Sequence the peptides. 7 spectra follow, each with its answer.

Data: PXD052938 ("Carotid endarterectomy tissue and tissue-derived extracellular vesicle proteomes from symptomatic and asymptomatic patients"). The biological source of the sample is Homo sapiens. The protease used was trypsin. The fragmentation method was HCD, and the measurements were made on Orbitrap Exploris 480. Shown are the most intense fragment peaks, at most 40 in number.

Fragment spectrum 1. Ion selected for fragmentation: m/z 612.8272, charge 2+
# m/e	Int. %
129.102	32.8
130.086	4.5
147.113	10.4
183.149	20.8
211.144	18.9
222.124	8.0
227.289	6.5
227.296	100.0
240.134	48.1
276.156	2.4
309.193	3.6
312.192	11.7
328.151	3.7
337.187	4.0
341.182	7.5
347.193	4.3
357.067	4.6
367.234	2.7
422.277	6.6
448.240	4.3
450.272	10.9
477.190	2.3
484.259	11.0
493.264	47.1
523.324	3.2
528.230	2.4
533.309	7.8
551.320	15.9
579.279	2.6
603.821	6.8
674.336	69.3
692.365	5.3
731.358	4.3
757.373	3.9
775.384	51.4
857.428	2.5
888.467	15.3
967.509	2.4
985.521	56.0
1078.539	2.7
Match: [Gln->pyro-Glu]-QKPITPETAEK 99%
Mass error: +0.1 ppm; Share of listed intensity explained: 78%
Interpreted peaks:
ion	m/z
y1-H2O	129.102
y1-NH3	130.086
y1	147.113
int(PI-CO)	183.149
int(PI)	211.144
b2-H2O	222.124
b2	240.134
y2	276.156
a3	309.193
int(PIT)	312.192
int(TPE)	328.151
b3	337.187
y3	347.193
a4	422.277
y4	448.240
b4	450.272
y9-H2O++	484.259
y9++	493.264
a5	523.324
int(PETAE)	528.230
b5-H2O	533.309
b5	551.320
p-H2O++	603.821
y6	674.336
y7-H2O	757.373
y7	775.384
y8	888.467
y9-H2O	967.509
y9	985.521
b10	1078.539

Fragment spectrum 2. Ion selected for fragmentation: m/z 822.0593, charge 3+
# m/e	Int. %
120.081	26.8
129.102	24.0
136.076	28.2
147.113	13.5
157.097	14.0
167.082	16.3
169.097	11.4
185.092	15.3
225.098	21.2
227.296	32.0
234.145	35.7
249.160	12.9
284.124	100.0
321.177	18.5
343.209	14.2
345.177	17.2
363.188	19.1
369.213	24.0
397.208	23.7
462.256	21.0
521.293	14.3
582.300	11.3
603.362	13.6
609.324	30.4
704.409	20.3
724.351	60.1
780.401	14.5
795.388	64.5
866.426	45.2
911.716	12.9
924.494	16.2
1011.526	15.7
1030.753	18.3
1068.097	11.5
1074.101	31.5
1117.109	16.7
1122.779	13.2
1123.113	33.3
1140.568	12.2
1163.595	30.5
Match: YSETLKPDNFEESGYTFIAPR 90%
Mass error: -1.4 ppm; Share of listed intensity explained: 15%
Interpreted peaks:
ion	m/z
Imm-F	120.081
Imm-Y	136.076
y3	343.209
y5	603.362
y6	704.409
y8	924.494
y9	1011.526
y10	1140.568

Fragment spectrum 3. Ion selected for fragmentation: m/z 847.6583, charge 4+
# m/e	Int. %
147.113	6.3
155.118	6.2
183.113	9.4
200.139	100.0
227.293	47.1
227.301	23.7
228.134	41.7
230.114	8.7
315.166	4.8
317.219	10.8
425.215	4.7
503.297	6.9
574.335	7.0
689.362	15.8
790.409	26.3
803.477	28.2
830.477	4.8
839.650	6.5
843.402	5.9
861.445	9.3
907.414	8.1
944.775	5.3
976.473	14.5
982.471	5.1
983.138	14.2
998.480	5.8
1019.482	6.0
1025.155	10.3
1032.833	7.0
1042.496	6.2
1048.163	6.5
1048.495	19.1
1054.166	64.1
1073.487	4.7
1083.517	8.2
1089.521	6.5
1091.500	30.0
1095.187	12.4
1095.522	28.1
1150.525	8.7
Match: NLSQILSDREEIAHNM[Oxidation]QSTLDDATDAWGIK 90%
Mass error: -0.2 ppm; Share of listed intensity explained: 60%
Interpreted peaks:
ion	m/z
y1	147.113
a2	200.139
b2	228.134
b3	315.166
y3	317.219
b4-H2O	425.215
y4	503.297
y5	574.335
y6	689.362
y7	790.409
p-NH3++++	843.402
y8	861.445
y25+++	944.775
y9	976.473
y26+++	982.471
b17++	998.480
y27+++	1025.155
y28+++	1054.166
y10-H2O	1073.487
b19-H2O++	1083.517
y10	1091.500

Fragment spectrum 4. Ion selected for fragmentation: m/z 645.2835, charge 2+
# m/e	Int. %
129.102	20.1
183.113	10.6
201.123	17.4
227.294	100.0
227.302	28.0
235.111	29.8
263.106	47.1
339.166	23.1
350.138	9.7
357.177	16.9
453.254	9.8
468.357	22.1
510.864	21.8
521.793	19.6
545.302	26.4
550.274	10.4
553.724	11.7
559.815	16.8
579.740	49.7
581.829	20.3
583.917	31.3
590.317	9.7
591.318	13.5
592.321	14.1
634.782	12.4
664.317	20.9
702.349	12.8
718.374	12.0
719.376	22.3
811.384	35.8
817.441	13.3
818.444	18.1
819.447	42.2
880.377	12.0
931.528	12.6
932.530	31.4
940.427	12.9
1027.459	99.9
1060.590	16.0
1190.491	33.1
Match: FDSEYERMGR 90%
Mass error: +1.4 ppm; Share of listed intensity explained: 16%
Interpreted peaks:
ion	m/z
b3	350.138
y6	811.384
y7	940.427
y8	1027.459

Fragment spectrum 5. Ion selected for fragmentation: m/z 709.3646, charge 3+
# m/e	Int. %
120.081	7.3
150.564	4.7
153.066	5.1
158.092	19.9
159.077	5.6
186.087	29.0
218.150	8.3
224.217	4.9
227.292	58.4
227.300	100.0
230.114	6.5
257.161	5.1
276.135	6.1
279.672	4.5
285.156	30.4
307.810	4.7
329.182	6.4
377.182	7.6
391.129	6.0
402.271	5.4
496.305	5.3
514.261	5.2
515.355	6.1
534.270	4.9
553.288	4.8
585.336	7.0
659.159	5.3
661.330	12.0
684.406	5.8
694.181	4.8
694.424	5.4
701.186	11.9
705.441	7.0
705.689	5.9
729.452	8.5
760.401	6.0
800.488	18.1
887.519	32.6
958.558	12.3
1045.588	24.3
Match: NAVTQFVSSM[Oxidation]SASADVLALAK 99%
Mass error: -0.3 ppm; Share of listed intensity explained: 51%
Interpreted peaks:
ion	m/z
Imm-F	120.081
a2	158.092
int(SA)	159.077
b2	186.087
y2	218.150
int(TQ)	230.114
a3	257.161
int(QF)	276.135
b3	285.156
int(VTQ)	329.182
int(TQF)	377.182
y4	402.271
b5	514.261
y5	515.355
b6	661.330
y7	729.452
b7	760.401
y8	800.488
y9	887.519
y10	958.558
y11	1045.588

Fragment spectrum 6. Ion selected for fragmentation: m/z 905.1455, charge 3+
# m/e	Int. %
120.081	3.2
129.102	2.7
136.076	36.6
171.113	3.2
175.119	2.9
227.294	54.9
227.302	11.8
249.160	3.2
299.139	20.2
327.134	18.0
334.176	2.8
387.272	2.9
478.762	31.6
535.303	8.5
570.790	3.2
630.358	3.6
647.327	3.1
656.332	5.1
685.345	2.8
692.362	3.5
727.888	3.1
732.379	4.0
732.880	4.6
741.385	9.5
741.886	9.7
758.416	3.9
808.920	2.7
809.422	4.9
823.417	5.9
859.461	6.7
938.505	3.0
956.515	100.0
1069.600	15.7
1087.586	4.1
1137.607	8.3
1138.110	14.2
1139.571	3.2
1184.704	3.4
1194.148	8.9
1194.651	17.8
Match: YYLTDVDRIATLGYLPTQQDVLR 99%
Mass error: +0.9 ppm; Share of listed intensity explained: 76%
Interpreted peaks:
ion	m/z
Imm-Y	136.076
int(LG)	171.113
y1	175.119
a2	299.139
b2	327.134
int(LGY)	334.176
y3	387.272
y8++	478.762
y9++	535.303
y5	630.358
b11-H2O++	647.327
b11++	656.332
b13-H2O++	732.379
b13-H2O++ isotope	732.880
b13++	741.385
b13++ isotope	741.886
y6	758.416
y7	859.461
y8-H2O	938.505
y8	956.515
y9	1069.600
y20++	1137.607
y20++ isotope	1138.110
b9	1139.571
y21++	1194.148
y21++ isotope	1194.651

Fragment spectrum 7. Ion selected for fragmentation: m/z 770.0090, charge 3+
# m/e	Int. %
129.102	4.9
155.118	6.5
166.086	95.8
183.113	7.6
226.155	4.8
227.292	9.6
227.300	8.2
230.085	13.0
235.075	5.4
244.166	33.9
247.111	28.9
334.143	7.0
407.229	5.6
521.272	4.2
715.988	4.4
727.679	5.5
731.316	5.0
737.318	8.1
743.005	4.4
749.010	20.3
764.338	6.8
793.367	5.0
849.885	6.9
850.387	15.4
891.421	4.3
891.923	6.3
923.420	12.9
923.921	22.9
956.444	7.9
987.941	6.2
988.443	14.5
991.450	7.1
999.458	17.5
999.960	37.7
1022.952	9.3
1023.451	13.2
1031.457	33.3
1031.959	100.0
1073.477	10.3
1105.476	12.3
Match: VM[Oxidation]SEFNNNFRQQM[Oxidation]ENYPK 90%
Mass error: +0.1 ppm; Share of listed intensity explained: 46%
Interpreted peaks:
ion	m/z
y1-H2O	129.102
b2-CH4SO	183.113
y2-H2O	226.155
y2	244.166
b2	247.111
b3	334.143
y3	407.229
y4	521.272
p-NH3+++	764.338
y13++	849.885
y14-CH4SO++	891.421
y14-CH4SO++ isotope	891.923
y14++	923.420
y14++ isotope	923.921
y15++	987.941
y15++ isotope	988.443
y16-CH4SO++	999.458
y16-CH4SO++ isotope	999.960
y16-NH3++	1022.952
y16-NH3++ isotope	1023.451
y16++	1031.457